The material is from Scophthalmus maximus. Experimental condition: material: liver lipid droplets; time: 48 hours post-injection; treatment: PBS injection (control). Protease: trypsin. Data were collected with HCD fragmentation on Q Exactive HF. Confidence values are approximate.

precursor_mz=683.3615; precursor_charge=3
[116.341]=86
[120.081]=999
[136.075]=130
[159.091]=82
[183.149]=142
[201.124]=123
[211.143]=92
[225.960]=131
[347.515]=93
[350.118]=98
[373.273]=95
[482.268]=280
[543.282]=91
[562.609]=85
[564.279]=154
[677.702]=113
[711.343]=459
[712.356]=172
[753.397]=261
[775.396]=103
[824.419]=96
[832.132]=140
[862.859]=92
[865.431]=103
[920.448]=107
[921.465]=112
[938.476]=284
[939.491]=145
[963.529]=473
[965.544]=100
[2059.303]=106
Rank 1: (+57.02)-KYSQFINFPIYVWASK (confidence 30%); or K(+57.02)YSQFINFPIYVWASK (confidence 5%); or none of these (confidence 65%)
Same sequence; the site is what is uncertain.
Neutral mass: 2047.063 Da
Annotated peaks for the first candidate:
m/z 120.081: imm. F
m/z 136.075: imm. Y
m/z 159.091: imm. W
m/z 183.149: internal-PI-CO
m/z 211.143: internal-PI
m/z 482.268: y8^2
m/z 543.282: b8^2
m/z 564.279: b4
m/z 711.343: b5
m/z 753.397: y6
m/z 824.419: b6
m/z 920.448: b7-H2O
m/z 921.465: b7-NH3
m/z 938.476: b7
m/z 963.529: y8